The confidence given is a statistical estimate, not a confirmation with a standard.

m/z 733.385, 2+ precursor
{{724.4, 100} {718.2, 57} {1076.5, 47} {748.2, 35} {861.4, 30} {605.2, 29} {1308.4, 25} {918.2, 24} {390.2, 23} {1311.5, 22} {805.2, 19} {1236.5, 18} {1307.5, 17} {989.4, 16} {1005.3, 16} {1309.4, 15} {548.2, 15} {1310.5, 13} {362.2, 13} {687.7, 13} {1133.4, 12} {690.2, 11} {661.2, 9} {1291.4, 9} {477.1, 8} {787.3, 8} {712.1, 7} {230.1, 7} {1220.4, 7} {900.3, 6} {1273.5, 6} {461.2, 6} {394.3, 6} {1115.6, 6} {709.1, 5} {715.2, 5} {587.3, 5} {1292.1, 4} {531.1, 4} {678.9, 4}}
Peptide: (tmt)-C(cam)SQISLSQSAR - 0.99
PTMs: a TMT 6/10/11-plex tag on the N-terminus and carbamidomethylation on C1
Chemical formula: C56[13C]4H105N18[15N]O21S
Calculated mass: 1464.7558 Da
Explained intensity: 76%
Bonds covered: 10 of 10
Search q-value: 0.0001
Source protein: Exopolyphosphatase PRUNE1 (Prune1, Q8BIW1)
Taxon: Mus musculus
Order not fixed by the main ion series: none
Matched peaks: 461.2 = y4+ | 548.2 = y5+ +S | 661.2 = y6+ +L | 748.2 = y7+ +S | 861.4 = y8+ +I | 989.4 = y9+ +Q | 1076.5 = y10+ +S | 390.2 = b1+ +(tmt)-C(cam) | 477.1 = b2+ +S | 605.2 = b3+ +Q | 718.2 = b4+ +I | 805.2 = b5+ +S | 918.2 = b6+ +L | 1005.3 = b7+ +S | 1133.4 = b8+ +Q | 1220.4 = b9+ +S | 1291.4 = b10+ +A | 531.1 = y5-NH3+ | 587.3 = b3-H2O+ | 787.3 = b5-H2O+ | 900.3 = b6-H2O+ | 1115.6 = b8-H2O+ | 1273.5 = b10-H2O+ | 362.2 = a1+ | 690.2 = a4+ | 724.4 = prec-H2O++

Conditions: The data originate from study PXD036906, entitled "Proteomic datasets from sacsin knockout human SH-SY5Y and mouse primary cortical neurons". The sample under study is from Mus musculus. Digestion: trypsin. The method of fragmentation was CID. Expect fragment mass errors of up to 0.5 m/z.